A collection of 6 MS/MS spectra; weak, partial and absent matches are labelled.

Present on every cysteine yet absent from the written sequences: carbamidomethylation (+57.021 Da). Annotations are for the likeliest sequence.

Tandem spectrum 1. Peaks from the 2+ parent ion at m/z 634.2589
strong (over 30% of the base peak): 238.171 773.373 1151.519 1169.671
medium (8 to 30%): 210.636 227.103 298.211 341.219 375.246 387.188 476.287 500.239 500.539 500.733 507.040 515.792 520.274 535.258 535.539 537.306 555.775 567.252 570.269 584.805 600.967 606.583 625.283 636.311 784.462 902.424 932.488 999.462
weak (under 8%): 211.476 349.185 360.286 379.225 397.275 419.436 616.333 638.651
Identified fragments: y3 (349.185); y4 (535.258); y5 (636.311); y6 (773.373); y6²⁺ (387.188); y7 (902.424); y8 (999.462); y8²⁺ (500.239)
Shortlist:
1. ST[+79.9663]PEHTWSSR, 0.55
2. S[+79.9663]TPEHTWSSR, 0.45
The fragments leave the site open.
Species: Homo sapiens

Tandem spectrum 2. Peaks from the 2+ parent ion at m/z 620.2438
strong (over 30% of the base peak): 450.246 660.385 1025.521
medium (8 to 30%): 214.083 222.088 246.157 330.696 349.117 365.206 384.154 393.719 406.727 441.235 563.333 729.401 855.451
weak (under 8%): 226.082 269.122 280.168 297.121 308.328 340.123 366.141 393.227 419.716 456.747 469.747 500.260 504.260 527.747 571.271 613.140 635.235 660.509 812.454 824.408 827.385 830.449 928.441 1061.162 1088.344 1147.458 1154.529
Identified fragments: y2 (246.157); y3 (393.227); y4 (450.246); y5 (563.333); y6 (660.385); y6²⁺ (330.696); y7 (827.385); y8 (928.441); y7-H3PO4 (729.401); y7-H3PO4²⁺ (365.206); y8-H3PO4 (830.449); y10-H3PO4²⁺ (527.747); b3-H3PO4 (214.083)
Shortlist:
1. SGS[+79.9663]TS[+79.9663]PLGFAR, 0.60
2. S[+79.9663]GSTS[+79.9663]PLGFAR, 0.40
The fragments leave the site open.
Species: Homo sapiens

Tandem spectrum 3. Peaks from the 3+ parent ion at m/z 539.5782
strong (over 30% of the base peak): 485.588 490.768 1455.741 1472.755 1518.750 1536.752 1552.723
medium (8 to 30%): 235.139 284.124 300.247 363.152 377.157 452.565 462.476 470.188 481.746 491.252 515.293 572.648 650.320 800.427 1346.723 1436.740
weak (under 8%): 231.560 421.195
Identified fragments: b4²⁺ (284.124); b6²⁺ (377.157); b8²⁺ (470.188); y5-CH4SO (515.293); y8-CH4SO (800.427); b4-H3PO4²⁺ (235.139); b8-H3PO4²⁺ (421.195)
Shortlist:
1. RSRS[+79.9663]GEGEVSGLM[+15.9949]R, 0.35
2. RS[+79.9663]RSGEGEVSGLM[+15.9949]R, 0.25
The fragments leave the site open.

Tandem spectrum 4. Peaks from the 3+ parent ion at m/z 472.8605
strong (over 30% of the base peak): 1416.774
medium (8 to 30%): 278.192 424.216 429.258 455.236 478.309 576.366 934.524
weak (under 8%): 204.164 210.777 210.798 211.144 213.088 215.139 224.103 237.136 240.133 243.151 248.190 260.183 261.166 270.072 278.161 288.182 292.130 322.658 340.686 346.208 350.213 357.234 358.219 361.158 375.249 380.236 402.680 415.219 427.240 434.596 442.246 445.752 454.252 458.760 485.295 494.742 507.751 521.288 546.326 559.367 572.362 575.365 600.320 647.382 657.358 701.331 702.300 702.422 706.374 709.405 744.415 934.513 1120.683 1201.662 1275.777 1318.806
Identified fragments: b2 (237.136); b3 (350.213); b6 (702.300)
Shortlist:
1. HVINS[+79.9663]AGS[+79.9663]TNTR, 0.45
2. HVINS[+79.9663]AGST[+79.9663]NTR, 0.25
3. HVINS[+79.9663]AGSTNT[+79.9663]R, 0.15
The fragments leave the site open.

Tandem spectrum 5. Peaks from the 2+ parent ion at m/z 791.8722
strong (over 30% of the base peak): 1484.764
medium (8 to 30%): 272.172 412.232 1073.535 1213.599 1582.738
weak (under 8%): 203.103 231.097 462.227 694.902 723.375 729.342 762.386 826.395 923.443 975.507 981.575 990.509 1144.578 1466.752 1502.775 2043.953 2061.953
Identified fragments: y2 (272.172); b8 (762.386); b11 (1073.535); b12 (1144.578); y4-H3PO4 (412.232); y7-H3PO4 (723.375); b13-H3PO4 (1213.599); parent (1582.738)
Shortlist:
1. [-17.0265]-QPPTAAGRPVDAS[+79.9663]PR, 0.90
Theoretical neutral mass: 1581.7301 Da
Matched intensity: 33%
Cleavages seen: 4 of 14
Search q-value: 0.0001
Species: Homo sapiens
Residues whose order the peaks leave open: Q1-R8, P9-D11, P14-R15

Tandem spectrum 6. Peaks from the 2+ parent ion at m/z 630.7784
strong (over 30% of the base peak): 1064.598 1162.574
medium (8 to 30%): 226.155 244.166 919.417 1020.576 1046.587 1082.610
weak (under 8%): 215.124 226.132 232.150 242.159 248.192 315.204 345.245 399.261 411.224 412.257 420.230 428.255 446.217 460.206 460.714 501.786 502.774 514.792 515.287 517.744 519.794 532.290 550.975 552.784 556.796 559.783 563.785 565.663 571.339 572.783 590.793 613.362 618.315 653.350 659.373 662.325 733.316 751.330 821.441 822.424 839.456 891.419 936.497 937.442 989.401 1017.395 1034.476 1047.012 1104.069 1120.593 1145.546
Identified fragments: y2 (244.166); y3 (315.204); y4 (412.257); b8 (1017.395); y2-H2O (226.155); y8-NH3²⁺ (460.714); b2-H3PO4 (226.132); b6-H3PO4 (751.330); b8-H3PO4 (919.417); a8 (989.401)
Shortlist:
1. RS[+79.9663]RSTT[+79.9663]PAPK, 0.50
2. RS[+79.9663]RS[+79.9663]TTPAPK, 0.15
3. RS[+79.9663]RST[+79.9663]TPAPK, 0.10
4. RSRS[+79.9663]TT[+79.9663]PAPK, 0.10
The fragments leave the site open.
Species: Homo sapiens

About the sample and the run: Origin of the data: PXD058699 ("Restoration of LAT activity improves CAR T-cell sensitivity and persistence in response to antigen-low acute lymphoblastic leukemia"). In terms of species, the sample is from Homo sapiens. Proteolysis was carried out with trypsin. Instrument | Q Exactive HF-X. Multiply charged fragments may be listed at their singly charged m/z, since the data were charge-deconvoluted.